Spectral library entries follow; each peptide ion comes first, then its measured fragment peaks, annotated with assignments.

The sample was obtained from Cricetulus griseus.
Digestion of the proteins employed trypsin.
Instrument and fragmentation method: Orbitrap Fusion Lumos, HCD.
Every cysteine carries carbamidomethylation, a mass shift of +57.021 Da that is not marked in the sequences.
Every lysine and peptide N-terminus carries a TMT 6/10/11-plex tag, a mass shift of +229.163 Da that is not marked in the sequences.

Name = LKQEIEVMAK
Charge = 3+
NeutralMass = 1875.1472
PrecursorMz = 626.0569
120.081 Th, 15
136.076 Th, 16
159.092 Th, 4
173.150 Th, 6
175.119 Th, 9
175.156 Th, 3
178.262 Th, 19
183.149 Th, 3
186.153 Th, 4
188.160 Th, 5
201.123 Th, 3
220.097 Th, 5
229.167 Th, 3
230.170 Th, 100 = whole tag
232.141 Th, 6
248.092 Th, 10
248.181 Th, 55
272.172 Th, 5
288.203 Th, 4
297.682 Th, 6
313.244 Th, 4
315.260 Th, 10 = a1
329.239 Th, 6
343.255 Th, 17 = b1
345.198 Th, 4
347.161 Th, 8
347.217 Th, 6
367.272 Th, 8
376.277 Th, 50 = y1
382.735 Th, 11
386.261 Th, 6
414.292 Th, 6
442.323 Th, 14
443.792 Th, 5
444.266 Th, 3
444.301 Th, 6
447.313 Th, 15 = y2
456.339 Th, 12
463.308 Th, 5
465.313 Th, 10
472.992 Th, 3
473.330 Th, 6
479.311 Th, 19 = b4 2+
489.361 Th, 9
493.959 Th, 3
521.856 Th, 5
527.414 Th, 5
529.854 Th, 8
530.355 Th, 8
535.854 Th, 8 = b5 2+
543.372 Th, 11
549.797 Th, 4
555.409 Th, 18
557.351 Th, 5
578.355 Th, 10 = y3
578.418 Th, 4
586.378 Th, 7
588.357 Th, 5
592.733 Th, 9
594.357 Th, 6
600.375 Th, 21 = b6 2+
628.388 Th, 6
630.421 Th, 3
649.392 Th, 7
649.910 Th, 8 = b7 2+
656.456 Th, 8
662.328 Th, 4
677.424 Th, 8 = y4
688.384 Th, 3
689.388 Th, 6
698.384 Th, 5
708.986 Th, 6
712.458 Th, 4
715.431 Th, 4 = b8 2+
727.494 Th, 11
729.438 Th, 4
733.535 Th, 5
740.436 Th, 4
758.463 Th, 5
806.467 Th, 10 = y5
811.468 Th, 3
817.506 Th, 5
818.508 Th, 6
830.485 Th, 6
859.526 Th, 6
860.032 Th, 14
901.574 Th, 5
902.575 Th, 5
904.587 Th, 6
919.554 Th, 3 = y6
942.549 Th, 4
957.618 Th, 4 = b4
1054.555 Th, 7
1058.701 Th, 11
1059.704 Th, 13
1092.583 Th, 5
1143.675 Th, 4
1199.744 Th, 5 = b6
1561.941 Th, 5
1565.967 Th, 4
Estimated probability: 0.99

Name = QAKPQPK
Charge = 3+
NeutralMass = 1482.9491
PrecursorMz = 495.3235
155.126 Th, 7
156.123 Th, 4
157.133 Th, 4
158.093 Th, 3
158.130 Th, 4
173.150 Th, 7
175.119 Th, 32
175.156 Th, 6
178.260 Th, 26
186.153 Th, 5
188.160 Th, 7
230.170 Th, 100 = whole tag
247.197 Th, 3
248.181 Th, 23
250.988 Th, 4
266.692 Th, 27
272.192 Th, 3
288.203 Th, 59
313.244 Th, 4
315.259 Th, 4
318.213 Th, 3
319.211 Th, 4
324.206 Th, 3
330.234 Th, 7 = a1
330.271 Th, 4
343.254 Th, 4
351.732 Th, 3
358.229 Th, 18 = b1
367.230 Th, 5
376.276 Th, 12 = y1
379.769 Th, 12
386.261 Th, 3
393.766 Th, 18 = b3 2+
408.273 Th, 19
416.766 Th, 4
416.787 Th, 4
417.278 Th, 38
418.270 Th, 4
429.266 Th, 10 = b2
429.302 Th, 4
446.292 Th, 4
458.281 Th, 34
465.313 Th, 45
473.328 Th, 60 = y2
474.316 Th, 3
477.811 Th, 4
482.256 Th, 6
486.324 Th, 31
486.816 Th, 68
489.648 Th, 6 = precursor-NH3 3+
492.324 Th, 12
506.322 Th, 16 = b5 2+
515.350 Th, 6
528.353 Th, 7 = y5 2+
532.377 Th, 35
557.361 Th, 3
563.849 Th, 4
563.872 Th, 7 = y6 2+
584.360 Th, 5 = y3-NH3
587.428 Th, 6
589.294 Th, 6
619.386 Th, 3
627.899 Th, 9
628.399 Th, 10
630.470 Th, 4
631.408 Th, 6
632.406 Th, 9
647.404 Th, 3
654.907 Th, 3
655.406 Th, 4
656.910 Th, 4
661.419 Th, 3
663.418 Th, 21
663.919 Th, 33
665.423 Th, 46
676.424 Th, 3
679.429 Th, 4
698.440 Th, 38 = y4
702.455 Th, 58
760.489 Th, 6
771.491 Th, 3
772.495 Th, 5
774.501 Th, 4
775.498 Th, 8
786.523 Th, 5 = b3
814.500 Th, 8
815.540 Th, 9
817.510 Th, 13
831.526 Th, 16
832.526 Th, 31
834.535 Th, 27
835.532 Th, 37
854.512 Th, 4
857.517 Th, 3
1011.633 Th, 5 = b5
1167.705 Th, 7
1169.706 Th, 11
1171.704 Th, 8
1173.722 Th, 7
1175.718 Th, 11
Estimated probability: 0.98